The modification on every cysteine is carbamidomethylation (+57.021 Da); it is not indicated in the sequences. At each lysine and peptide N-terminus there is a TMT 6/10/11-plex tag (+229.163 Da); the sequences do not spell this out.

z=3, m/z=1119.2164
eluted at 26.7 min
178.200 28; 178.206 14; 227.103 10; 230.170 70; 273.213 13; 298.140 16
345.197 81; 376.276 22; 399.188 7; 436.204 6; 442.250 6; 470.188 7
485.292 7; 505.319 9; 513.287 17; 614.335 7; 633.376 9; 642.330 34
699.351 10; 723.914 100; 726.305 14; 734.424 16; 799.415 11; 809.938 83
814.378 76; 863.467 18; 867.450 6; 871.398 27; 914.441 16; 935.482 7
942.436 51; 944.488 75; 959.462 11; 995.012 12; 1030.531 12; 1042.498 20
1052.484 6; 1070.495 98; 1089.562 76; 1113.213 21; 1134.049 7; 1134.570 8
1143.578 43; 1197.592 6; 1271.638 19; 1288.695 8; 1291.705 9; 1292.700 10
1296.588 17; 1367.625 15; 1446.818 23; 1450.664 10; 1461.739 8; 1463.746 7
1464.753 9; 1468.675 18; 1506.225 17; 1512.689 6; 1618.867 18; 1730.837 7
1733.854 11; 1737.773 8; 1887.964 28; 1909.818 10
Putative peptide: DPAEGN(+0.98)GAQPEATPGDGDKPEETQEK [high]
Chemical formula: C132[13C]12H226N33[15N]3O55
Calculated monoisotopic mass: 3354.6308 Da
Mass error: -1.0 ppm
Bonds covered: 21 of 25
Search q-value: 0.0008
Residues whose order the peaks leave open: P10-E11, P14-G15, G17-D18, P20-E21
Matched peaks:
376.276: y_1
505.319: y_2
633.376: y_3
734.424: y_4
863.467: y_5
1089.562: y_7
1446.818: y_8
723.914: y_8++
1618.867: y_10
809.938: y_10++
867.450: y_11++
1887.964: y_13
944.488: y_13++
995.012: y_14++
1030.531: y_15++
1143.578: y_17++
1271.638: y_20++
1506.225: y_25++
345.197: b_1
442.250: b_2
513.287: b_3
642.330: b_4
699.351: b_5
814.378: b_6
871.398: b_7
942.436: b_8
1070.495: b_9
1296.588: b_11
1367.625: b_12
1468.675: b_13
1737.773: b_16
1909.818: b_18
1134.049: b_19++
935.482: y_13-H2O++
1134.570: y_17-H2O++
1052.484: b_9-H2O
1450.664: b_13-H2O
485.292: a_3
614.335: a_4
914.441: a_8
1042.498: a_9
1113.213: precursor-H2O+++
227.103: int(PE)
298.140: int(PAE)
399.188: int(PEAT)
470.188: int(PAEGN(+0.98))
799.415: int(PGDGDK)
230.170: cleaved tag

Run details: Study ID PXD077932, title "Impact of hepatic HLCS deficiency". Taxonomy: Mus musculus. Conditions of this sample: run type: fraction series; material: liver; genotype: Hlcs floxed; time: 24 h fasted; tmt mix: eGFP-injected control and iCre-injected Hlcs liver knockout; fraction: 2. The proteins underwent trypsin digestion. MS instrument: Orbitrap Fusion Lumos | fragmentation: HCD.